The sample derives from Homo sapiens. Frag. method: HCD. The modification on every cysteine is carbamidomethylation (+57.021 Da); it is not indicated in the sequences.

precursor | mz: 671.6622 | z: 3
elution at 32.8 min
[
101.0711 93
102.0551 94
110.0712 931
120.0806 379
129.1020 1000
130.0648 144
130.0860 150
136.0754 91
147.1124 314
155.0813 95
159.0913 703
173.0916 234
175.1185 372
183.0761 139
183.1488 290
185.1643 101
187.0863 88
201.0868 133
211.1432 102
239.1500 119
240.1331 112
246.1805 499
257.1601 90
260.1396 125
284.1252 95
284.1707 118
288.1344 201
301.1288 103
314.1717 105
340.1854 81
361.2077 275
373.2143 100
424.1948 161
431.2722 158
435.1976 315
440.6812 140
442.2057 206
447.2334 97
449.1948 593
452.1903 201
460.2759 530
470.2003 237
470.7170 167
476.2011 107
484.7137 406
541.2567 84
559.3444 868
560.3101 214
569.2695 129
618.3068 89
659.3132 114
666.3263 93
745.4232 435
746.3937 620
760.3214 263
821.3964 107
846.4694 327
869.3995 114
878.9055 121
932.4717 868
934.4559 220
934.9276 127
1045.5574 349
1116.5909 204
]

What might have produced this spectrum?
* KQDWSDHAIWWEQKR	secure, 99%

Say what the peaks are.
101.0711 -> imm. Q | 102.0551 -> imm. E | 110.0712 -> imm. H | 120.0806 -> b2-18(2+) | 159.0913 -> imm. W | 175.1185 -> y1 | 239.1500 -> b2-18 | 240.1331 -> b2-17 | 257.1601 -> b2 | 431.2722 -> y3 | 440.6812 -> b7-17(2+) | 449.1948 -> b7(2+) | 476.2011 -> b8-17(2+) | 484.7137 -> b8(2+) | 541.2567 -> b9(2+) | 560.3101 -> y4 | 746.3937 -> y5 | 760.3214 -> b6 | 821.3964 -> y12(2+) | 878.9055 -> y13(2+) | 932.4717 -> y6 | 1045.5574 -> y7 | 1116.5909 -> y8